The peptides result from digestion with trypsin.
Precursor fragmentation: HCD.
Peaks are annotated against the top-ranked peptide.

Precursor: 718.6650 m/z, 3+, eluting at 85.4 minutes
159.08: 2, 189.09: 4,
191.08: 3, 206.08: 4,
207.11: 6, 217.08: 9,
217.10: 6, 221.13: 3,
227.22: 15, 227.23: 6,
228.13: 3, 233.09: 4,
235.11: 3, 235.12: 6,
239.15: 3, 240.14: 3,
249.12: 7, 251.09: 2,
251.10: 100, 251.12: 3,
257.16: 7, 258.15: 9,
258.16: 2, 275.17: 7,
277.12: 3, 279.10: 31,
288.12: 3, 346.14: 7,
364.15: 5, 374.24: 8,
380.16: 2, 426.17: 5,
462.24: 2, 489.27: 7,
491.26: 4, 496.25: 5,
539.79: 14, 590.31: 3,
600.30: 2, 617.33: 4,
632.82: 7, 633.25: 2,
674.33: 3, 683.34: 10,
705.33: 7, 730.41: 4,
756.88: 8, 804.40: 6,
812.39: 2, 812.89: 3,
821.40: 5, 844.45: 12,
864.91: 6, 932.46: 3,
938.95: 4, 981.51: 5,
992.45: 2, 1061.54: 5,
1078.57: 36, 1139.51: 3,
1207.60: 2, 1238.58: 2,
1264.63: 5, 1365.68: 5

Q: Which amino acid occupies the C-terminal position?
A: Lysine [K].

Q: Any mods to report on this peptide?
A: Modifications to report: none.

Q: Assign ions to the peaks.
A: internal TG 159.08; internal SE-CO 189.09; internal FS-CO 207.11; internal SE 217.08; internal FS-H2O 217.10; internal FT-CO 221.13; internal NL 228.13; internal FS 235.11; internal PH 235.12; internal FT 249.12; a2 251.10; y2-H2O 257.16; y2-NH3 258.15; y2 275.17; internal EF 277.12; b2 279.10; internal TGE 288.12; internal FSE-H2O 346.14; internal FSE 364.15; y3 374.24; b3 426.17; internal PHNL 462.24; y4 489.27; y8(2+) 491.26; y9(2+) 539.79; internal PHNLQ 590.31; y5-NH3 600.30; y5 617.33; y11(2+) 632.82; y12-H2O(2+) 674.33; y12(2+) 683.34; internal PHNLQD 705.33; y6 730.41; y13(2+) 756.88; y14-H2O(2+) 812.39; y14-NH3(2+) 812.89; y14(2+) 821.40; y7 844.45; y15(2+) 864.91; y8 981.51; y9-NH3 1061.54; y9 1078.57; y10 1207.60; y11 1264.63; y12 1365.68

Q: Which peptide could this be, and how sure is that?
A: DYFSEFTGEPHNLQDVQK
Match confidence: 0.99
Other candidates: none